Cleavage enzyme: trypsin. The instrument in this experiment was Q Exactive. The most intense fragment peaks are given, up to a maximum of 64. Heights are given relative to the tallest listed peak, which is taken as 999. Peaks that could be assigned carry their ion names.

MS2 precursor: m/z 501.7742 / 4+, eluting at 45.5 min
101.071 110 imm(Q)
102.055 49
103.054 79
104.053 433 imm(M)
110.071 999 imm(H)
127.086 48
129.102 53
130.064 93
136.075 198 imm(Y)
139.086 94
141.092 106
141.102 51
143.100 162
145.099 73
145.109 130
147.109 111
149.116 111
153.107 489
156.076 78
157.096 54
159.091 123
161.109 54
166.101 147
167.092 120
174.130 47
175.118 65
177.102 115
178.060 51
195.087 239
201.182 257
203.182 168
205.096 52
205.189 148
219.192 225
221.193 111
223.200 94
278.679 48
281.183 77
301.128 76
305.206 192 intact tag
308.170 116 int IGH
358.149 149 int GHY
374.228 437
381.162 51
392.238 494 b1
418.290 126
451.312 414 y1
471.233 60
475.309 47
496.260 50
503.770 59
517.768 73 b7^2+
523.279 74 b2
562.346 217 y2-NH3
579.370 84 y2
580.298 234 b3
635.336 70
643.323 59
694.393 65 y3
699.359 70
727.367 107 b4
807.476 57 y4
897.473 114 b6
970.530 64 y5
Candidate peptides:
1. (itraq8)-SMGFIGHYLDQK(itraq8) [secure]
Mods: an iTRAQ 8-plex tag on the N-terminus and an iTRAQ 8-plex tag on K12
Molecular formula: C77[13C]14H142N22[15N]2O24S
Mass error: -4.1 ppm
Intensity explained: 45%
Bond coverage: 10 of 11
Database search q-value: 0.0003
Measured neutral mass: 2003.068 Da
Residues the ladder does not order: I5-G6